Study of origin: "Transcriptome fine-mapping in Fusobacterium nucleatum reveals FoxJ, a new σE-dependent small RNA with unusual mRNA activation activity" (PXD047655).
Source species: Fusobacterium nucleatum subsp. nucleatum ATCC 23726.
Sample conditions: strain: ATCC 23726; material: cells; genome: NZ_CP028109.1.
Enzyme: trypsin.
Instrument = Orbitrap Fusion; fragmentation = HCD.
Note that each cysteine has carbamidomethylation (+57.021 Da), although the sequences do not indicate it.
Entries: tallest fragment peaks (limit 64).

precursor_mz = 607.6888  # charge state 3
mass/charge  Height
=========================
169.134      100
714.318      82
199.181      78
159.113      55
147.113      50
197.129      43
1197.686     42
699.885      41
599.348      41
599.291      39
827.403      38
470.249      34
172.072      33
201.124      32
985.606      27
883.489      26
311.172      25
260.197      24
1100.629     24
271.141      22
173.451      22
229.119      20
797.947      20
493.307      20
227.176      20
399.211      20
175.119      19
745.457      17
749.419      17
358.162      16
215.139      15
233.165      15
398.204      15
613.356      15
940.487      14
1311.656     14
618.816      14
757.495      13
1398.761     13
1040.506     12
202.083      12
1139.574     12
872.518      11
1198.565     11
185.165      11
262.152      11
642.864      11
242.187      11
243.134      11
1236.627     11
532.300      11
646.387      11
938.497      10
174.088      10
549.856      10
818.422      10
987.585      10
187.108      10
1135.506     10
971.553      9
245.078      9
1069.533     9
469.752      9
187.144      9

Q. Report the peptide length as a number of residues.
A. Number of residues: 16.

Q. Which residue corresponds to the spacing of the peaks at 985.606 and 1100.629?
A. The separation is 115.023, consistent with asparagine (N) with deamidation at residue mass 115.027.

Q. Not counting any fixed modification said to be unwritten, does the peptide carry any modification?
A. Yes. Mods: deamidation on N8.

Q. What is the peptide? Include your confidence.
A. IIPVNSPN[+0.9840]IDRIEVLK
Reliability: 99%

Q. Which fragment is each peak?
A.
y1	147.11
a2	199.18
b2	227.18
y2-18	242.19
y2	260.20
internal PVN	311.17
internal PVNS	398.20
y8(2+)	493.31
y14(3+)	532.30
y10(2+)	599.35
y11(2+)	642.86
y12(2+)	699.89
y13(2+)	749.42
y6	757.50
y14(2+)	797.95
y7	872.52
y8	985.61
y9	1100.63
y10	1197.69
y12	1398.76